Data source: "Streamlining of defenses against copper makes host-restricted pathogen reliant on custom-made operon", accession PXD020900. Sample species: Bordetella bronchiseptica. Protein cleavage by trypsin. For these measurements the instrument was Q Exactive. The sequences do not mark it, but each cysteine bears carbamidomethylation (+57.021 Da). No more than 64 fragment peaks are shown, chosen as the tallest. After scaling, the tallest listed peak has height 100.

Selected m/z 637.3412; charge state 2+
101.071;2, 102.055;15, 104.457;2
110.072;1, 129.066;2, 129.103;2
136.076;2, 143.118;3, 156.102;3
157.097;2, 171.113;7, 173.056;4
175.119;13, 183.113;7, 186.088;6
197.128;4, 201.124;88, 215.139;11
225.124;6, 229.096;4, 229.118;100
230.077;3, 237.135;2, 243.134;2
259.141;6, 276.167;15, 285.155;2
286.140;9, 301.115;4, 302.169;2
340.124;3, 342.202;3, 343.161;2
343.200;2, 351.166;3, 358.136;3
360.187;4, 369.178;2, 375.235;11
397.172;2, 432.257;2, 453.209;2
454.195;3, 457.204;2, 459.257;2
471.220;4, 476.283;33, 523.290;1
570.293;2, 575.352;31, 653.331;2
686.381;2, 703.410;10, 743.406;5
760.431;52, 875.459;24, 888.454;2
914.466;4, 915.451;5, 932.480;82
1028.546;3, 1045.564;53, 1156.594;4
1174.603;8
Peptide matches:
#1 VELGDGQVTVTR (confidence 99%)
Elemental formula: C53H92N16O20
Calculated monoisotopic mass: 1272.6674 Da
Error: +0.4 ppm
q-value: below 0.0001
Residues whose order the peaks leave open: none
Fragment ions: 101.071 -> imm(Q); 102.055 -> imm(E); 143.118 -> int(LG-CO); 171.113 -> int(LG); 173.056 -> int(GD); 175.119 -> y1+; 186.088 -> int(GQ); 201.124 -> a2+; 215.139 -> int(EL-CO); 225.124 -> int(EL-H2O); 229.118 -> b2+; 230.077 -> int(GDG); 243.134 -> int(EL); 259.141 -> y2-NH3+; 276.167 -> y2+; 285.155 -> int(GQV); 286.140 -> int(LGD); 301.115 -> int(DGQ); 302.169 -> int(TVT); 342.202 -> b3+; 343.161 -> int(LGDG); 343.200 -> y6-H2O++; 358.136 -> int(GDGQ); 375.235 -> y3+; 459.257 -> y4-NH3+; 476.283 -> y4+; 523.290 -> y10++; 575.352 -> y5+; 686.381 -> y6-NH3+; 703.410 -> y6+; 743.406 -> y7-NH3+; 760.431 -> y7+; 875.459 -> y8+; 914.466 -> y9-H2O+; 915.451 -> y9-NH3+; 932.480 -> y9+; 1028.546 -> y10-NH3+; 1045.564 -> y10+; 1156.594 -> y11-H2O+; 1174.603 -> y11+